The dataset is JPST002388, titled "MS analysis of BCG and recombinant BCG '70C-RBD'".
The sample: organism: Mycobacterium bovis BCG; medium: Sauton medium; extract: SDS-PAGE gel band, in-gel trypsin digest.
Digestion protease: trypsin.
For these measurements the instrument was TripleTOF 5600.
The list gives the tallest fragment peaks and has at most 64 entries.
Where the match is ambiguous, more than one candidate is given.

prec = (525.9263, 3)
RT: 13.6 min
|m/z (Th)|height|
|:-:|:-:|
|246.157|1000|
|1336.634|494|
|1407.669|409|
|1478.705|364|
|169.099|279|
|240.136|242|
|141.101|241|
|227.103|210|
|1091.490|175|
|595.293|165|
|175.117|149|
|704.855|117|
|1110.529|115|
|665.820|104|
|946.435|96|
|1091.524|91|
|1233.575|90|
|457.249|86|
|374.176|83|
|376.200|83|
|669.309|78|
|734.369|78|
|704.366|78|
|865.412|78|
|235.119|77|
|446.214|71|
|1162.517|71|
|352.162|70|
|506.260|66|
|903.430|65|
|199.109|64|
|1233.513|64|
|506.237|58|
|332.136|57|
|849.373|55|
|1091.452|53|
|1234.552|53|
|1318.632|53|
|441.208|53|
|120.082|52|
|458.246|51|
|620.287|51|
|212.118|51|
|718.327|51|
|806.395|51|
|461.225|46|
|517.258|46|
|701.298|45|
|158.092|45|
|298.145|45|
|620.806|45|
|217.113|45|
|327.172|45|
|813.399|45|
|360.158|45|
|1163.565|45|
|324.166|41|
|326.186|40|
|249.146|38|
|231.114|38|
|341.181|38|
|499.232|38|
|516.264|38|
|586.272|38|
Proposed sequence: PAAPEFPDRHPDAR
Est. probability: 99%
Mods: none
Formula: C69H102N22O21
Monoisotopic mass: 1574.7590 Da
Matched intensity: 71%
Backbone bonds with an ion: 10 of 13
Order not shown by the fragments: F6-D8, P11-D12
Matched peaks: 175.12 y1, 246.16 y2, 458.25 y4, 595.29 y5, 298.15 y5^2, 376.20 y6^2, 1110.53 y9, 620.29 y10^2, 1336.63 y11, 446.21 y11^3, 1407.67 y12, 704.37 y12^2, 1478.71 y13, 169.10 b2, 240.14 b3, 665.82 b12^2, 158.09 y1-NH3, 441.21 y4-NH3, 734.37 y6-NH3, 849.37 y7-NH3, 946.44 y8-NH3, 1318.63 y11-H2O, 141.10 a2, 199.11 int PE-CO, 227.10 int PE, 235.12 int HP, 360.16 int FPD, 374.18 int PEF, 718.33 int PDRHPD, 120.08 imm F